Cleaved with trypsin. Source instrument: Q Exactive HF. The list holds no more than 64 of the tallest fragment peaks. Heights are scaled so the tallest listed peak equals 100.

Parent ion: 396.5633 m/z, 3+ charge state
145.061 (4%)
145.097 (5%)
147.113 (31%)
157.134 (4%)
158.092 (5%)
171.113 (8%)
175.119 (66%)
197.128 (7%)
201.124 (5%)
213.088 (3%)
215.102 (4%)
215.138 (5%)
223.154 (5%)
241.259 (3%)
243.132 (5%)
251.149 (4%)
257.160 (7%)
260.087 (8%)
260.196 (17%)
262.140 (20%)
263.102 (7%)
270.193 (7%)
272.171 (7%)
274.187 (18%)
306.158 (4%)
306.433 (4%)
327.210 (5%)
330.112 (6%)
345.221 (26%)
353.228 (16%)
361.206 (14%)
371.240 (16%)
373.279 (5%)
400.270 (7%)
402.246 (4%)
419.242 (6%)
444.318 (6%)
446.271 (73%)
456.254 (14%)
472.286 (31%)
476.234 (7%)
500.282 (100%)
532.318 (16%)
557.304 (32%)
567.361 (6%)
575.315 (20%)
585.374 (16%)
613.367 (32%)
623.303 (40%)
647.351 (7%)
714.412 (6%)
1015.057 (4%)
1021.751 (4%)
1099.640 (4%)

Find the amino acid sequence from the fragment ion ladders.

Neutral mass 1186.668 Da (precursor m/z 396.5633, 3+).

In the y series, reading runs from the C-terminus and begins at water plus a proton (19.018):
y1 175.119: +156.101 = R
y2 274.187: +99.068 = V
y3 345.221: +71.034 = A
y4 446.271: +101.050 = T
y5 575.315: +129.044 = E
From the final y ion to the whole peptide (MH+): 612.36 = a gap, not read here

b ions in order from the N-terminus, measured from a proton (1.007):
b2 270.193: +269.186 = a gap that may be L/I + R (this step gives no order)
b3 371.240: +101.047 = T
b4 500.282: +129.042 = E
b5 613.367: +113.085 = L/I

What the steps support is [269.186 Da]TELETAVR; they leave the rest open. L stands for leucine or isoleucine, which have the same mass.

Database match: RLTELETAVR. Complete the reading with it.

269.186 Da is RL, whose residues add up to 269.185.
The whole peptide comes to 1186.667 Da, against 1186.668 measured.

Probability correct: 0.99
Assigned peaks:
158.092  y1-NH3
171.113  int. AV
175.119  y1
197.128  int. LT-H2O
215.138  int. LT
243.132  int. EL
257.160  y2-NH3
270.193  b2
274.187  y2
345.221  y3
353.228  b3-H2O
371.240  b3
446.271  y4
472.286  a4
500.282  b4
557.304  y5-H2O
575.315  y5
585.374  a5
613.367  b5